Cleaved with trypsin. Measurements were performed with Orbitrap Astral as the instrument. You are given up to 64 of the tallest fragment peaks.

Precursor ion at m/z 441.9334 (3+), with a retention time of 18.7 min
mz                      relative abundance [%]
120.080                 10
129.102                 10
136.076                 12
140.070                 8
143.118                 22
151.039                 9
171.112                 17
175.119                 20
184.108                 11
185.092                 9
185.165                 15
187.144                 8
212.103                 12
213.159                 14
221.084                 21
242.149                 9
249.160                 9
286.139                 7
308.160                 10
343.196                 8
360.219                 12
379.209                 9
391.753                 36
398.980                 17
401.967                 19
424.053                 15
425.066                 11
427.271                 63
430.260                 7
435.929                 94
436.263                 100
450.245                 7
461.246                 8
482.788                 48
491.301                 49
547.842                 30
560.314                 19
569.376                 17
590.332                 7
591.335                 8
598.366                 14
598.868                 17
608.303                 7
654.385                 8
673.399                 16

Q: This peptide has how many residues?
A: A total of 12 residues.

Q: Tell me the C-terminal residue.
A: R, that is, arginine.

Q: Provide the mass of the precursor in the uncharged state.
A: 1322.778 Da, where the mass equals 3 times (m/z − 1.00728).

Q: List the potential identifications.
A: {"QTLQAGRPAILR": "99%"}

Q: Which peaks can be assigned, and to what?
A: 175.119: y1 | 569.376: y5 | 391.753: y7++ | 427.271: y8++ | 491.301: y9++ | 547.842: y10++ | 598.366: y11++ | 343.196: b3 | 482.788: y9-NH3++ | 212.103: b2-H2O | 435.929: precursor-H2O+++ | 242.149: int. LQ | 436.263: precursor-H2O+++ isotope | 598.868: y11++ isotope

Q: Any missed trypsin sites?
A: None.

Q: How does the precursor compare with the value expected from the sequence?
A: The theoretical m/z is 441.9334, which gives an error of +0.1 ppm.

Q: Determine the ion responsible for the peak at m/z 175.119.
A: m/z 175.119 is labelled y1, which refers to the last residue (R), charge 1+.

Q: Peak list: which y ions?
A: y1, y5, y7, y8, y9, y10 and y11.